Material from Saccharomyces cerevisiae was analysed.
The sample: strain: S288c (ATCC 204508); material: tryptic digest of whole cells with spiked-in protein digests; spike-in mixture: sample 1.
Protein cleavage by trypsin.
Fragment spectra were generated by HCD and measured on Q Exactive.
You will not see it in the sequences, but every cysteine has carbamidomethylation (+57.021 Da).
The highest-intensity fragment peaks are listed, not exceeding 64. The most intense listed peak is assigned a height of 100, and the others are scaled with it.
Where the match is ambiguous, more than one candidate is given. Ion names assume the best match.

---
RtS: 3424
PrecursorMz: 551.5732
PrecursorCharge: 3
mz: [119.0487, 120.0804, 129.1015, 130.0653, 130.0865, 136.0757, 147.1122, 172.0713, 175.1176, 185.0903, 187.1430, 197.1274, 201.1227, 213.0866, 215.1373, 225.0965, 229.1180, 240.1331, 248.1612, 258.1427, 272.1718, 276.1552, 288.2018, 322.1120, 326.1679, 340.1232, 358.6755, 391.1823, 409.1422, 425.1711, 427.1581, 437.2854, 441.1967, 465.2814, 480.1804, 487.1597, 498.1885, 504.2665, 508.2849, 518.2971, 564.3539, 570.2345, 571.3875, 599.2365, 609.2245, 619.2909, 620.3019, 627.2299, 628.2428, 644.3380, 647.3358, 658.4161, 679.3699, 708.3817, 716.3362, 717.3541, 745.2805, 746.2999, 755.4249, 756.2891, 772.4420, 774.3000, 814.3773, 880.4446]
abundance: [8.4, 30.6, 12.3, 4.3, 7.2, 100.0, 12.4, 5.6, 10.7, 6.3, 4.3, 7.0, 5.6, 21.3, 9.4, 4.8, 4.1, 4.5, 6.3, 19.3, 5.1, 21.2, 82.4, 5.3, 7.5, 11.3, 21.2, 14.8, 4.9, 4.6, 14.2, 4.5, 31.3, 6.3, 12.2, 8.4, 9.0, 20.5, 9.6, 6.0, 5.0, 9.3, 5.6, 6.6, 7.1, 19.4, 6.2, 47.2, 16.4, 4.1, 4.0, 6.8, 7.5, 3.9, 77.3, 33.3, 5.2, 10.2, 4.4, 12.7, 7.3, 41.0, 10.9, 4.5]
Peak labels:
- 147.1122: y1 +K
- 276.1552: y2 +E
- 391.1823: y3 +D
- 504.2665: y4 +I
- 619.2909: y5 +D
- 716.3362: y6 +P
- 358.6755: y6^2
- 340.1232: b3 +DSH
- 427.1581: b4 +S
- 498.1885: b5 +A
- 627.2299: b6 +E
- 774.3000: b7 +F
- 129.1015: y1-H2O
- 130.0865: y1-NH3
- 258.1427: y2-H2O
- 322.1120: b3-H2O
- 409.1422: b4-H2O
- 480.1804: b5-H2O
- 609.2245: b6-H2O
- 756.2891: b7-H2O
- 599.2365: a6
- 185.0903: internal PD-CO
- 201.1227: internal DI-CO
- 213.0866: internal PD
- 225.0965: internal SH
- 229.1180: internal DI
- 326.1679: internal PDI
- 441.1967: internal PDID
- 570.2345: internal PDIDE
- 120.0804: imm(F)
- 136.0757: imm(Y)
Peptide matches:
* DSHSAEFYPDIDEK, 99%
Monoisotopic mass: 1651.7002 Da
Mass error: -1.5 ppm
Share of listed intensity explained: 66%
Backbone bonds with an ion: 11 of 13
Source protein: CTP synthase 1 (URA7, P28274)
Residues the ladder does not order: D1-H3